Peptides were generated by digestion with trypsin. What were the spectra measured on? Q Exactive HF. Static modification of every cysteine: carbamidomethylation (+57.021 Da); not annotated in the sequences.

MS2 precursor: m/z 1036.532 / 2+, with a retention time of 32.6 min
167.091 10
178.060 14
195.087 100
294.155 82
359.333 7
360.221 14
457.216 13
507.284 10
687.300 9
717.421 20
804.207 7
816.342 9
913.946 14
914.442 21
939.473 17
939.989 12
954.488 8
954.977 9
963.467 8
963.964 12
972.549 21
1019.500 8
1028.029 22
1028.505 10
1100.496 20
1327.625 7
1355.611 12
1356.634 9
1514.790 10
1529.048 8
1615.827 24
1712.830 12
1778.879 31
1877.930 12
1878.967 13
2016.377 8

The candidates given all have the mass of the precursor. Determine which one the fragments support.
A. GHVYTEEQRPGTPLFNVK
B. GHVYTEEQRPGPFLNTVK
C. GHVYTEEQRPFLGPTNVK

Candidate A: GHVYTEEQRPGTPLFNVK.

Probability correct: 99%
Peak assignments:
a2	167.091
b2	195.087
b3	294.155
y3	360.221
b4	457.216
y4	507.284
b6	687.300
y6	717.421
b7	816.342
b16 2+	913.946
b16 2+ 13C	914.442
y16 2+	939.473
b17-H2O 2+	954.488
b17-NH3 2+	954.977
b17 2+	963.467
b17 2+ 13C	963.964
y9	972.549
prec-NH3 2+	1028.029
b9	1100.496
a12	1327.625
b12	1355.611
y13	1514.790
y14	1615.827
b15	1712.830
y15	1778.879
y16	1877.930